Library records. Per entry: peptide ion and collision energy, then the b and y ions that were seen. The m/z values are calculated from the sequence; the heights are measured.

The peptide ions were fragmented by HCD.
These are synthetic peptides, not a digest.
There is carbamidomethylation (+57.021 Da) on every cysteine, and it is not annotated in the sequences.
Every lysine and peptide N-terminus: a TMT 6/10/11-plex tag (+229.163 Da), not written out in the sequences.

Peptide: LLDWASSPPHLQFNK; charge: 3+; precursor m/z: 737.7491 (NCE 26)
343.254 27 b1
376.276 41 y1
456.338 6 b2
490.319 16 y2
508.298 7 y6^2
556.824 7 y7^2
571.365 37 b3
605.351 100 y8^2
637.387 36 y3
648.867 11 y9^2
667.359 56 b10^2
692.383 5 y10^2
723.901 37 b11^2
757.445 9 b4
765.446 49 y4
787.930 26 b12^2
820.941 26 y12^2
828.482 9 b5
861.464 16 b13^2
878.530 30 y5
915.514 12 b6
934.996 5 y14^2
1002.546 36 b7
1015.589 8 y6
1112.641 14 y7
1209.694 5 y8

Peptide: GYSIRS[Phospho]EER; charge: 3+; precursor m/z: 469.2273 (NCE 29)
175.119 91 y1
304.162 100 y2
378.655 8 y5^2
403.740 38 b5^2
433.204 28 y3
450.255 13 b2
487.239 28 b6^2
537.287 50 b3
551.760 22 b7^2
600.203 7 y4
616.281 60 b8^2
650.371 20 b4

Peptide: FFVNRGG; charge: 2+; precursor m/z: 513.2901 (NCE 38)
133.061 16 y2
289.162 7 y3
377.239 54 b1
403.205 9 y4
447.263 35 b5^2
502.273 16 y5
524.307 100 b2
623.375 62 b3
649.342 46 y6
737.418 33 b4

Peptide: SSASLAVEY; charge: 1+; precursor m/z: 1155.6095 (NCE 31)
317.202 7 b1
404.234 10 b2
475.271 19 b3
562.303 50 b4
675.387 58 b5
746.425 100 b6
845.493 44 b7
974.536 28 b8

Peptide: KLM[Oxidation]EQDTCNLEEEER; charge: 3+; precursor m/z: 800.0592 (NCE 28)
175.119 31 y1
294.218 6 b1^2
304.162 64 y2
350.760 12 b2^2
424.277 17 b3^2
433.204 19 y3
488.799 26 b4^2
552.828 27 b5^2
562.247 28 y4
587.428 6 b1
610.341 100 b6^2
660.865 18 b7^2
691.289 19 y5
740.881 16 b8^2
797.902 34 b9^2
804.373 13 y6
854.444 24 b10^2
918.416 11 y7
918.965 34 b11^2
983.487 27 b12^2
1048.008 40 b13^2
1078.447 13 y8
1112.529 24 b14^2
1179.495 37 y9
1219.676 4 b6
1294.522 12 y10
1422.580 6 y11

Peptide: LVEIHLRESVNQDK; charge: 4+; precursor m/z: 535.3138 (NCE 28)
246.155 4 y2^2
310.184 11 y3^2
343.254 3 b1
364.236 2 b7^3
367.206 11 y4^2
376.276 87 y1
407.250 2 b8^3
411.258 24 b5^2
436.261 25 b9^3
442.323 7 b2
467.800 3 b6^2
469.284 16 b10^3
485.602 14 y10^3
491.303 100 y2
507.298 83 b11^3
523.297 28 y11^3
545.850 3 b7^2
549.984 41 b12^3
571.365 53 b3
588.326 39 b13^3
602.828 8 y8^2
610.372 2 b8^2
619.361 31 y3
653.888 39 b9^2
659.370 29 y9^2
684.449 23 b4
703.422 66 b10^2
727.899 12 y10^2
733.404 7 y4
760.443 73 b11^2
824.473 3 b12^2

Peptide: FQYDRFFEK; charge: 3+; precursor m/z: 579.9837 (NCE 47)
376.276 72 y1
377.239 56 b1
470.248 12 b5^2
478.282 16 y5^2
505.297 100 b2
617.327 4 y7^2
652.387 32 y3
668.361 15 b3
681.356 3 y8^2
783.387 46 b4
799.455 24 y4

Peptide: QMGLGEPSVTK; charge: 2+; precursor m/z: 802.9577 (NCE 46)
358.229 100 b1
376.276 33 y1
477.323 28 y2
489.269 35 b2
546.291 50 b3
576.392 6 y3
659.375 20 b4
663.424 7 y4
716.396 21 b5
760.477 19 y5
845.439 15 b6
946.541 2 y7
1029.524 1 b8
1116.646 1 y9

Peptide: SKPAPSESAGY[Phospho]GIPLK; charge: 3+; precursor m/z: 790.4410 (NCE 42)
293.710 5 y3^2
317.202 6 b1
337.734 11 b2^2
376.276 58 y1
386.260 3 b3^2
421.779 21 b4^2
470.305 3 b5^2
489.360 21 y2
513.821 11 b6^2
578.342 25 b7^2
586.413 100 y3
621.858 20 b8^2
657.377 11 b9^2
674.460 16 b2
685.888 25 b10^2
699.497 3 y4
756.518 6 y5
807.402 6 b11^2
835.913 6 b12^2
842.550 10 b4
1026.635 1 b6
1056.569 2 y7
1155.677 2 b7
1242.709 2 b8
1370.768 1 b10